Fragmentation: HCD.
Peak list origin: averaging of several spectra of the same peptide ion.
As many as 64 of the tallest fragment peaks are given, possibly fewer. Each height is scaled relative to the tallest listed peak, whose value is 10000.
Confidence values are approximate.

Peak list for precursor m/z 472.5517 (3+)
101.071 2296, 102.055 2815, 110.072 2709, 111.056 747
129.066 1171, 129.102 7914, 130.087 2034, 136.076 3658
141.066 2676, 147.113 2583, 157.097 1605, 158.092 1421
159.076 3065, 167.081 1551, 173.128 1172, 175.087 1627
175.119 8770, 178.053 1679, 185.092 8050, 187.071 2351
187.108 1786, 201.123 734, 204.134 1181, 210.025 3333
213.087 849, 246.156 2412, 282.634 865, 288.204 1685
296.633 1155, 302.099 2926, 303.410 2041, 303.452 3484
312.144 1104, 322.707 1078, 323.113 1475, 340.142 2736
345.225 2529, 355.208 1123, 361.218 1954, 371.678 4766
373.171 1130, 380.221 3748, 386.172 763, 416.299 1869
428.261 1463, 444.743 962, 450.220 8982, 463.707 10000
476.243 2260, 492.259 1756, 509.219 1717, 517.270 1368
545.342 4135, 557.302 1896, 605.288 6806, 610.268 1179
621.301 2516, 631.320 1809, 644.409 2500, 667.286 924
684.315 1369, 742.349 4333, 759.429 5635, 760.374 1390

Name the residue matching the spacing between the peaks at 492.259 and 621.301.
The separation is 129.042, consistent with glutamate (E) at residue mass 129.043.

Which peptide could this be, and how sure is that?
KGC[Carbamidomethyl]YTGQEM[Oxidation]VAR
Est. probability: 0.99

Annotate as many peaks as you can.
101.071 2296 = imm Q, 102.055 2815 = imm E, 110.072 2709 = ?, 111.056 747 = ?
129.066 1171 = ?, 129.102 7914 = ?, 130.087 2034 = ?, 136.076 3658 = imm Y
141.066 2676 = ?, 147.113 2583 = ?, 157.097 1605 = ?, 158.092 1421 = y1-NH3
159.076 3065 = ?, 167.081 1551 = ?, 173.128 1172 = ?, 175.087 1627 = ?
175.119 8770 = y1, 178.053 1679 = ?, 185.092 8050 = ?, 187.071 2351 = ?
187.108 1786 = ?, 201.123 734 = ?, 204.134 1181 = ?, 210.025 3333 = ?
213.087 849 = ?, 246.156 2412 = y2, 282.634 865 = ?, 288.204 1685 = ?
296.633 1155 = b5-H2O²⁺, 302.099 2926 = ?, 303.410 2041 = ?, 303.452 3484 = ?
312.144 1104 = ?, 322.707 1078 = ?, 323.113 1475 = ?, 340.142 2736 = ?
345.225 2529 = y3, 355.208 1123 = ?, 361.218 1954 = ?, 371.678 4766 = ?
373.171 1130 = ?, 380.221 3748 = ?, 386.172 763 = ?, 416.299 1869 = ?
428.261 1463 = y4-CH4SO, 444.743 962 = ?, 450.220 8982 = ?, 463.707 10000 = ?
476.243 2260 = ?, 492.259 1756 = y4, 509.219 1717 = b4, 517.270 1368 = ?
545.342 4135 = ?, 557.302 1896 = y5-CH4SO, 605.288 6806 = ?, 610.268 1179 = b5
621.301 2516 = y5, 631.320 1809 = ?, 644.409 2500 = ?, 667.286 924 = b6
684.315 1369 = ?, 742.349 4333 = ?, 759.429 5635 = ?, 760.374 1390 = ?

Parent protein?
tRNA-modifying protein YgfZ (ygfZ, P0ADE8), residues 226 to 237.